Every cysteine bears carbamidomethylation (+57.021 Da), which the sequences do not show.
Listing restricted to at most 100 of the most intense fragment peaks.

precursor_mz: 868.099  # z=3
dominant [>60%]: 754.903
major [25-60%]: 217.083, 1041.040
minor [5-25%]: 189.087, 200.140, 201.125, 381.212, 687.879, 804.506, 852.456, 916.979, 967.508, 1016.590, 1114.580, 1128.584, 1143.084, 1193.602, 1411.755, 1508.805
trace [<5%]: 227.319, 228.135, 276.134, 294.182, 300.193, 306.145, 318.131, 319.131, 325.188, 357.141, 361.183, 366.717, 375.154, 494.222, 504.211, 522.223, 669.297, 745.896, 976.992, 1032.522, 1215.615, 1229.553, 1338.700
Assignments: 189.087 is a2; 200.140 is y3-NH3^2+; 217.083 is b2; 276.134 is int FGA; 306.145 is int TGF; 318.131 is b3; 357.141 is b4-H2O; 375.154 is b4; 494.222 is a5; 504.211 is b5-H2O; 522.223 is b5; 669.297 is b6; 687.879 is y12^2+; 804.506 is y7; 852.456 is y15^2+; 916.979 is y16^2+; 967.508 is y17^2+; 1016.590 is y9; 1032.522 is y18-NH3^2+; 1041.040 is y18^2+; 1114.580 is y19^2+; 1143.084 is y20^2+; 1193.602 is y21^2+
Best match: TDTGFFTETLDSRDPDIFGAIRK (confidence 90%)
Modified residues: none | Share of listed intensity explained: 53% | Bond coverage: 10 of 22 | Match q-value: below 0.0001 | Organism: Paracoccus denitrificans | Observed mass: 2601.275 Da
Further peaks fit a co-eluting peptide: NLPPVSPEILSLDADR (2+), giving 228.135 is b2; 325.188 is b3; 361.183 is y3; 1411.755 is y13; 1508.805 is y14

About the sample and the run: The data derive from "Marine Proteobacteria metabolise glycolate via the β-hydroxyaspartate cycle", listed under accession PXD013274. In terms of species, the sample is from Paracoccus denitrificans PD1222. Recorded for this sample: strain: PD1222; material: cells; time: mid-exponential phase; extract: SDS lysate, tryptic peptides (SP3). Digestion enzyme: trypsin. Instrument of acquisition: Q Exactive.